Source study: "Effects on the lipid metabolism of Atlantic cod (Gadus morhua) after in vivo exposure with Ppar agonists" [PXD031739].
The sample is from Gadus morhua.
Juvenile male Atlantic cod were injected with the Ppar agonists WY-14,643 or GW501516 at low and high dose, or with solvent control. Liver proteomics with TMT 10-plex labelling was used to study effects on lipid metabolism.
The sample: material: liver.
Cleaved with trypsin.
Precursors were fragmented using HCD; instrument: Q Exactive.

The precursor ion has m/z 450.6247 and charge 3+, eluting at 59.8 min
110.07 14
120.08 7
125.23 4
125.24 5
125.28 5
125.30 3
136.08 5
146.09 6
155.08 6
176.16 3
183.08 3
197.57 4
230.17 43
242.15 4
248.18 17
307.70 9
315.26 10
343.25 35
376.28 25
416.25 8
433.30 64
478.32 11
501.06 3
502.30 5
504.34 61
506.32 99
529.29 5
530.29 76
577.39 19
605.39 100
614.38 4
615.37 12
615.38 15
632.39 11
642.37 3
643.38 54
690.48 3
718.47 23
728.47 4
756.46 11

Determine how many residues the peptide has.
Number of residues: 8.

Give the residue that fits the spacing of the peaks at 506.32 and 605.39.
Measured gap 99.07 versus residue mass 99.07: a match to valine (V).

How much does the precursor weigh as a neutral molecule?
M = (m/z − 1.00728) × 3 = 1348.852 Da.

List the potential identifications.
1. [TMT6plex]-LYVLQAGK[TMT6plex] (high, 99%)

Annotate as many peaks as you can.
| m/z | ion |
|---|---|
| 605.39 | b3 |
| 506.32 | b2 |
| 433.30 | y2 |
| 504.34 | y3 |
| 230.17 | tag ion |
| 343.25 | b1 |
| 376.28 | y1 |
| 718.47 | b4 |
| 577.39 | a3 |
| 615.37 | y4-NH3 |
| 632.39 | y4 |
| 478.32 | a2 |
| 315.26 | a1 |
| 136.08 | immonium Y |
| 242.15 | int LQ |
| 614.38 | y4-H2O |
| 690.48 | a4 |

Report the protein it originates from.
Iodothyronine deiodinase (A0A8C4ZVE5), residues 87 to 94.

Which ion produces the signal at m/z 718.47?
m/z 718.47 is b4: the first 4 residues (LYVL), charge 1+.